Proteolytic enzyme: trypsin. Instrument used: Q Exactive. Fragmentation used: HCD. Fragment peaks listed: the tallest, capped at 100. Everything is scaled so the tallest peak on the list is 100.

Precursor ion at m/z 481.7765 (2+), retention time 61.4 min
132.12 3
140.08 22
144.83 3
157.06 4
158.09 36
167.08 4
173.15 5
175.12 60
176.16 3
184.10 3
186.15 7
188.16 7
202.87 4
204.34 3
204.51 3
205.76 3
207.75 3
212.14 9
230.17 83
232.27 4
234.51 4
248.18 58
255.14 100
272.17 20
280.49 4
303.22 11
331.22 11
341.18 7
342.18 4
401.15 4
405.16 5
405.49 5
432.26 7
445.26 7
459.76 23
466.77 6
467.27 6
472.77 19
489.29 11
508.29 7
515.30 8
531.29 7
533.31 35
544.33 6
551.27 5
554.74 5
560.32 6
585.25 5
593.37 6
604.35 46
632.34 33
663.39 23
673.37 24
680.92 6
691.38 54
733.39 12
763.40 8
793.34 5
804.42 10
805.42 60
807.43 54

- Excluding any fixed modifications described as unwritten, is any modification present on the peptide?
  Yes, it bears a TMT 6/10/11-plex tag on the N-terminus.

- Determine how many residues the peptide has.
  7 residues in total.

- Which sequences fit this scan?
  (tmt)-TTTASPR
Estimated probability: 0.98

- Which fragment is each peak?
  175.12	y1
272.17	y2
531.29	y5
632.34	y6
331.22	b1
432.26	b2
533.31	b3
604.35	b4
691.38	b5
158.09	y1-NH3
255.14	y2-NH3
342.18	y3-NH3
515.30	b3-H2O
673.37	b5-H2O
303.22	a1
663.39	a5
472.77	p-H2O(2+)
230.17	whole tag